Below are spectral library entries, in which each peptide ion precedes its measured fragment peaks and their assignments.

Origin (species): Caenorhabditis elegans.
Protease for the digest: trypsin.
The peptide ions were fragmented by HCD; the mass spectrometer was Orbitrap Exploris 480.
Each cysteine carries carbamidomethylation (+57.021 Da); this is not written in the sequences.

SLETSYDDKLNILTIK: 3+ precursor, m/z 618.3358
(1422.771, 19) <y12>
(1292.639, 19)
(1172.681, 58) <y10>
(1142.562, 46)
(1114.590, 20)
(1057.658, 25) <y9>
(1048.464, 24)
(995.483, 117)
(987.486, 19)
(969.479, 17)
(942.625, 31) <y8>
(857.407, 106)
(842.107, 20)
(826.937, 219) <y14^2+>
(817.932, 110) <y14-H2O^2+>
(814.539, 45) <y7>
(809.432, 29)
(769.397, 233)
(762.419, 130) <y13^2+>
(753.412, 36) <y13-H2O^2+>
(712.393, 101) <y12^2+ iso1>
(711.896, 101) <y12^2+>
(710.340, 154)
(701.452, 61) <y6>
(668.371, 72) <y11^2+>
(586.843, 38) <y10^2+>
(571.783, 19)
(547.281, 182)
(498.249, 18)
(482.270, 25)
(474.329, 35) <y4>
(446.235, 47)
(444.237, 20)
(433.728, 26)
(362.397, 17)
(361.244, 99) <y3>
(330.164, 25) <b3>
(326.164, 18)
(323.133, 16)
(317.192, 30)
(300.115, 16)
(283.143, 32)
(279.096, 17) <internal YD>
(260.195, 71) <y2>
(251.103, 20) <internal SY>
(231.095, 31) <internal ET>
(227.101, 51)
(223.107, 32) <internal SY-CO>
(215.138, 22) <internal LT>
(213.086, 38) <internal ET-H2O>
(203.102, 29) <internal ET-CO>
(201.122, 282) <b2>
(199.106, 26)
(189.086, 18) <internal TS>
(175.118, 38)
(173.127, 1000) <a2>
(159.092, 16)
(147.112, 99) <y1>
(141.383, 16)
(136.590, 17)
(136.075, 166) <imm Y>
(130.086, 39) <y1-NH3>
(129.101, 83) <y1-H2O>
(120.080, 213)
Chance of being right: 0.99

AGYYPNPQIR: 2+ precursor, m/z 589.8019
(952.484, 39)
(951.420, 25)
(949.496, 25)
(936.477, 21)
(935.490, 43)
(902.436, 39)
(887.467, 138) <y7>
(871.478, 34)
(841.487, 23)
(836.385, 34)
(834.449, 28)
(764.395, 18)
(763.403, 41)
(724.406, 1000) <y6>
(711.347, 24)
(707.377, 18) <y6-NH3>
(699.398, 18)
(650.316, 68)
(627.356, 84) <y5>
(586.317, 37)
(580.810, 19)
(579.279, 90)
(572.249, 26)
(515.281, 37)
(513.310, 129) <y4>
(501.211, 24)
(496.286, 29) <y4-NH3>
(444.239, 77) <y7^2+>
(427.195, 65)
(397.208, 45)
(390.142, 26)
(379.196, 24)
(372.131, 18)
(362.708, 101) <y6^2+>
(343.142, 20)
(326.170, 35)
(319.106, 25)
(314.179, 18) <y5^2+>
(308.159, 20)
(301.185, 23)
(299.136, 71)
(292.127, 288) <b3>
(288.200, 18) <y2>
(277.154, 26)
(249.158, 56)
(248.068, 19)
(247.105, 46)
(245.130, 19)
(243.132, 45)
(228.097, 19)
(226.119, 22) <internal PQ>
(217.136, 47)
(215.138, 115)
(212.102, 68) <internal PN>
(201.122, 69)
(199.179, 49)
(197.128, 37)
(175.118, 56) <y1>
(173.091, 24)
(147.112, 22)
(136.075, 929) <imm Y>
(133.042, 19)
(129.101, 73)
(120.080, 30)
Chance of being right: 0.99

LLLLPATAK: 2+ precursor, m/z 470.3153
(826.537, 104) <y8>
(713.451, 566) <y7>
(678.358, 145)
(641.840, 99)
(618.826, 91)
(600.369, 291) <y6>
(487.284, 936) <y5>
(464.588, 118)
(458.311, 113)
(366.598, 83)
(319.195, 90) <y3>
(233.164, 146)
(227.174, 616) <b2>
(218.148, 103) <y2>
(199.179, 1000) <a2>
(175.119, 130)
(159.092, 116)
(153.761, 73)
(138.516, 73)
(129.101, 170) <y1-H2O>
(120.080, 275)
Chance of being right: 0.99